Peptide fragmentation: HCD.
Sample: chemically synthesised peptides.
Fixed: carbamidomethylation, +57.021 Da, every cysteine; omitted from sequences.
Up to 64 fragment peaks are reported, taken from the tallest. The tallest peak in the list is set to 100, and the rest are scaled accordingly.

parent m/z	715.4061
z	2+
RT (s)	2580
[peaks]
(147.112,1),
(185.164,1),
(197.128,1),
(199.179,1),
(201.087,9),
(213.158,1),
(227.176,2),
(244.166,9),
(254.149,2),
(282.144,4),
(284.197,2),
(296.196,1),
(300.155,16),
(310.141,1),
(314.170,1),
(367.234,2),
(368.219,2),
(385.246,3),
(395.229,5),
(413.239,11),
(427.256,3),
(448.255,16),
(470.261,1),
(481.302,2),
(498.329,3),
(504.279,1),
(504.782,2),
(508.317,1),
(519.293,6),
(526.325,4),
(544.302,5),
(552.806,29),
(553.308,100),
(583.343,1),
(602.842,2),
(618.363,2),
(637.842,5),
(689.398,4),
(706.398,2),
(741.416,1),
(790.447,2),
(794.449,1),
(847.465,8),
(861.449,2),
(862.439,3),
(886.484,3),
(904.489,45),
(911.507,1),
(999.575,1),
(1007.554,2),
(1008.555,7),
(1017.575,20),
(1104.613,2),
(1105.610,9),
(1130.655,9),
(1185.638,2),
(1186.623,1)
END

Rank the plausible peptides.
- EAVLLGGTAVAPGFK (99%)

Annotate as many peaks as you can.
y1 (147.112), y4 (448.255), y5 (519.293), y6 (618.363), y7 (689.398), y8 (790.447), y9 (847.465), y10 (904.489), y11 (1017.575), y12 (1130.655), b2 (201.087), b3 (300.155), b4 (413.239), b5 (526.325), b6 (583.343), b8 (741.416), y10-18 (886.484), b3-18 (282.144), b4-18 (395.229), b5-18 (508.317), b9-18 (794.449), a4 (385.246), a5 (498.329), precursor-18^2 (706.398), VL-28 internal (185.164), LL-28 internal (199.179), VL internal (213.158), LL internal (227.176), AVL internal (284.197)

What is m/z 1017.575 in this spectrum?
At m/z 1017.575: y11, corresponding to the last 11 residues (LGGTAVAPGFK), charge 1+.

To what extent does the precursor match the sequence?
The calculated m/z is 715.4061, so the error is 0.0 ppm.

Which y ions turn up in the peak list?
y1, y4, y5, y6, y7, y8, y9, y10, y11 and y12.

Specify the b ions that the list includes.
b2, b3, b4, b5, b6 and b8.